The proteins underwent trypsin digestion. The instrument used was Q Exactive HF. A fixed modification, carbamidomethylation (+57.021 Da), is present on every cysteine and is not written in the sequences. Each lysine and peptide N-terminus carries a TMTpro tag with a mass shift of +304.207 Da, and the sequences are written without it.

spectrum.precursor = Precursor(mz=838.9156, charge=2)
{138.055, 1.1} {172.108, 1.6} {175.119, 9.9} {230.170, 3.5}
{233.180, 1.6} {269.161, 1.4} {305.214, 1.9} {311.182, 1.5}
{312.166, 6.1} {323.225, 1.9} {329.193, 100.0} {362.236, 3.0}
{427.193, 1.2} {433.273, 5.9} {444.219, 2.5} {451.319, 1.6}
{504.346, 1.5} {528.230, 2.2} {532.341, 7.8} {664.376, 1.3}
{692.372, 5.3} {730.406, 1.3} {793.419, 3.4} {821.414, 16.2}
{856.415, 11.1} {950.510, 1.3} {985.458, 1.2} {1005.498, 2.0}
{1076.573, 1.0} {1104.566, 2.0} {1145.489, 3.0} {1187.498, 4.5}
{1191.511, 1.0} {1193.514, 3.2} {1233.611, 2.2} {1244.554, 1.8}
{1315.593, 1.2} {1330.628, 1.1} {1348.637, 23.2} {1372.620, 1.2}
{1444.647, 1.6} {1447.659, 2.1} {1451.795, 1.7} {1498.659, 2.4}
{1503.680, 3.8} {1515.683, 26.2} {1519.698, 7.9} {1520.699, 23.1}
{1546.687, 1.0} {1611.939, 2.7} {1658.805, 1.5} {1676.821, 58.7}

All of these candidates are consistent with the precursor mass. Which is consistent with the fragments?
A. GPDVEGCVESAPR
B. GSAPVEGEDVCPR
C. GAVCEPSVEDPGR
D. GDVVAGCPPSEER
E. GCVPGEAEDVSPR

Option: C; peptide: GAVCEPSVEDPGR. Match counts for b and y ions: 3 for A, 3 for B, 17 for C, 3 for D and 3 for E.

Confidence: 99%
Peak labels:
329.193  y3
1676.821  precursor
1348.637  b10
821.414  b5
856.415  y8
175.119  y1
532.341  b3
312.166  y3-NH3
433.273  b2
692.372  b4
793.419  a5
362.236  b1
1145.489  y10
444.219  y4
1233.611  b9
528.230  int. PSVED
1104.566  b8
1005.498  b7
305.214  cleaved tag
1244.554  y11
504.346  a3
311.182  y3-H2O
664.376  a4
985.458  y9
1315.593  y12
427.193  y4-NH3
1330.628  b10-H2O
1076.573  a8